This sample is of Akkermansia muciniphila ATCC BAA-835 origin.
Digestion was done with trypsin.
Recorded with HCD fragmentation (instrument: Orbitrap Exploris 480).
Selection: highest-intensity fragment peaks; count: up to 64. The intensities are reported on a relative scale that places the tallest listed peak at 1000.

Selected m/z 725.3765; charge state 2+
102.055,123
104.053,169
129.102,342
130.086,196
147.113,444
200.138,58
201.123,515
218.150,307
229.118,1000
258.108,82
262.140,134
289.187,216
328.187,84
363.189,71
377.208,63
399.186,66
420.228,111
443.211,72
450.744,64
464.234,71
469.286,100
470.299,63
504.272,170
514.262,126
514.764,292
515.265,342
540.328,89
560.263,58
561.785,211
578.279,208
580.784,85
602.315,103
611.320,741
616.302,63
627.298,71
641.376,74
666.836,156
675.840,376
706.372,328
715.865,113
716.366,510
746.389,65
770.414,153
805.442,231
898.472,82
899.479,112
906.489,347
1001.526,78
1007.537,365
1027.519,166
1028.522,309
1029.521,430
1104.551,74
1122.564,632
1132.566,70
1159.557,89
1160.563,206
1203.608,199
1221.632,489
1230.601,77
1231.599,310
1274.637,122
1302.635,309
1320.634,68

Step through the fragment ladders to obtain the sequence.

With a charge of 2+, the precursor at m/z 725.3765 amounts to 1448.738 Da as a neutral molecule.

From the C-terminus, the y series, with water plus one proton (19.018) as its origin:
y1 147.113: +128.095 = K
y2 262.140: +115.027 = D
y3 363.189: +101.049 = T
y4 464.234: +101.045 = T
y5 578.279: +114.045 = N
y6 706.372: +128.093 = K
y7 805.442: +99.070 = V
y8 906.489: +101.047 = T
y9 1007.537: +101.048 = T
y10 1122.564: +115.027 = D
y11 1221.632: +99.068 = V
From: last y ion; to: whole peptide (MH+); difference: 228.11 = a gap (could be D + L/I, or E + V, in either order)

For the b series, read from the N-terminus and start from a proton (1.007):
b2 229.118: +228.111 = a gap (could be D + L/I, or E + V, or M + P, in either order)
b3 328.187: +99.069 = V
b4 443.211: +115.024 = D

The steps fix <228.111>VDTTVKNTTDK, where a mass stands for residues that they leave open.

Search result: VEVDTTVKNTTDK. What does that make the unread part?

Gap 228.111 -> VE (228.111)
The whole peptide comes to 1448.736 Da, against 1448.738 measured.

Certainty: confident
Interpreted peaks:
mz,ion
147.113,y1
262.140,y2
363.189,y3
464.234,y4
578.279,y5
706.372,y6
805.442,y7
906.489,y8
1007.537,y9
504.272,y9 2+
1122.564,y10
561.785,y10 2+
1221.632,y11
611.320,y11 2+
675.840,y12 2+
229.118,b2
328.187,b3
443.211,b4
129.102,y1-H2O
130.086,y1-NH3
560.263,y5-H2O
1104.551,y10-H2O
602.315,y11-H2O 2+
666.836,y12-H2O 2+
627.298,b6-H2O
201.123,a2
716.366,prec-H2O 2+
102.055,immonium E
Likely co-fragmented peptide: RAAAVATEQEMAAK, 2+, precursor 723.87. Ions: y2 218.150, y3 289.187, y4 420.228, b5 469.286, b6 540.328, b7 641.376, b8 770.414, b9 898.472, b10 1027.519